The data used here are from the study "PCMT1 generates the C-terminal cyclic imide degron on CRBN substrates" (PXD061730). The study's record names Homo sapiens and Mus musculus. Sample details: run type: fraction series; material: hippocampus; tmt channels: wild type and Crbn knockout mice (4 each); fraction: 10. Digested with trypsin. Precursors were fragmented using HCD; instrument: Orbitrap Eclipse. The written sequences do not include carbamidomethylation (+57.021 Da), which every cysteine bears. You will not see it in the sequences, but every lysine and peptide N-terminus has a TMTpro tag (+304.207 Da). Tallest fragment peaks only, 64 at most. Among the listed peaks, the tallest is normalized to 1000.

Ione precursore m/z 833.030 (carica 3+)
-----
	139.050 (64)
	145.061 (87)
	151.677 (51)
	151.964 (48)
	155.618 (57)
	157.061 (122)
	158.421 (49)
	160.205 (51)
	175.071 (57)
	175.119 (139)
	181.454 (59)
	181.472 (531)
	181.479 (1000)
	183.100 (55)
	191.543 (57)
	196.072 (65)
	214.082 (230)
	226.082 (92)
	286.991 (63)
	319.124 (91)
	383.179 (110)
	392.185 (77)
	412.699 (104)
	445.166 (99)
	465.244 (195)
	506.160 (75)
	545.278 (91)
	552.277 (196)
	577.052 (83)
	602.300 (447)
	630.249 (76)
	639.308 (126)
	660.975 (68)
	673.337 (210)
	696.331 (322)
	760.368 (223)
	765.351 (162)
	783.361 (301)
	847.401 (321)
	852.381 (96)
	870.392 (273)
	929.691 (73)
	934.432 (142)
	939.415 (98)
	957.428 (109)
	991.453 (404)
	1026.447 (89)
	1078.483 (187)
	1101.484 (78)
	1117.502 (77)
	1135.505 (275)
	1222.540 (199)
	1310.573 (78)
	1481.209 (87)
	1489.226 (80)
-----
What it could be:
- CSSGSSSSGSSSGSGSSSAGGGGAGAR | 0.99
Calculated monoisotopic mass: 2496.0704 Da | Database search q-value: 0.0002 | Source protein: Golgin subfamily A member 7B (GOLGA7B, Q9D428) | Residues: 141-167 | Neutral mass: 2496.068 Da
Identified fragments:
* 145.061 = int SG
* 157.061 = int SS-H2O
* 175.071 = int SS
* 175.119 = y1
* 319.124 = int SSGS
* 465.244 = b1
* 545.278 = y7
* 552.277 = b2
* 602.300 = y8
* 639.308 = b3
* 673.337 = y9
* 696.331 = b4
* 760.368 = y10
* 765.351 = b5-H2O
* 783.361 = b5
* 847.401 = y11
* 852.381 = b6-H2O
* 870.392 = b6
* 934.432 = y12
* 939.415 = b7-H2O
* 957.428 = b7
* 991.453 = y13
* 1026.447 = b8-H2O
* 1078.483 = y14
* 1101.484 = b9
* 1117.502 = y15-H2O
* 1135.505 = y15
* 1222.540 = y16